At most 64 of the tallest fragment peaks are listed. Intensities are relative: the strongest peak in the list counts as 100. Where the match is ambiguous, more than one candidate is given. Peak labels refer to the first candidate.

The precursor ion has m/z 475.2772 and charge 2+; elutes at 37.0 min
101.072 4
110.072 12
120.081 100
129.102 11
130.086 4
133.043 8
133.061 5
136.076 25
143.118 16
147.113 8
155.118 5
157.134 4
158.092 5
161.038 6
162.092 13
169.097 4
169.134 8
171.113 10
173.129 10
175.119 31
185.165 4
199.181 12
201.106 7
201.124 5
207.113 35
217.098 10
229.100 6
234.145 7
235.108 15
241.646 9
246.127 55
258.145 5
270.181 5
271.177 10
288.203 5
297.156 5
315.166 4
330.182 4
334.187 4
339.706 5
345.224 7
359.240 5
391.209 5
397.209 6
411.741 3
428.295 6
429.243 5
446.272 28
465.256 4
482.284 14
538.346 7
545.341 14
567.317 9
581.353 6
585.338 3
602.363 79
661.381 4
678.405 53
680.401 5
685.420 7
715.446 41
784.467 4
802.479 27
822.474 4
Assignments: 175.119 (y1 +R); 288.203 (y2 +I); 359.240 (y3 +A); 446.272 (y4 +S); 545.341 (y5 +V); 602.363 (y6 +G); 715.446 (y7 +L); 802.479 (y8 +S); 235.108 (b2 +FS); 158.092 (y1-NH3); 271.177 (y2-NH3); 429.243 (y4-NH3); 585.338 (y6-NH3); 784.467 (y8-H2O); 217.098 (b2-H2O); 330.182 (b3-H2O); 207.113 (a2); 143.118 (internal-LG-CO); 171.113 (internal-LG); 173.129 (internal-SL-CO); 201.124 (internal-SL); 258.145 (internal-SLG); 270.181 (internal-LGV); 315.166 (internal-GVSA); 120.081 (imm F)
Proposed peptide: FSLGVSAIR, 0.99
Mods: none; Calculated monoisotopic mass: 948.5393 Da; Protein match: Cilia- and flagella-associated protein 52 (CFAP52, Q8N1V2); Position in protein: 249-257; Order not fixed by the main ion series: none

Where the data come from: Origin (species): Homo sapiens. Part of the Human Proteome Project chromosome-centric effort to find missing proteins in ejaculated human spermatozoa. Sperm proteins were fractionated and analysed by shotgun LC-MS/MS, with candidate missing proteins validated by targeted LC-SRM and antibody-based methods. Recorded for this sample: material: ejaculated spermatozoa. Digested with trypsin. Fragmentation was carried out by HCD.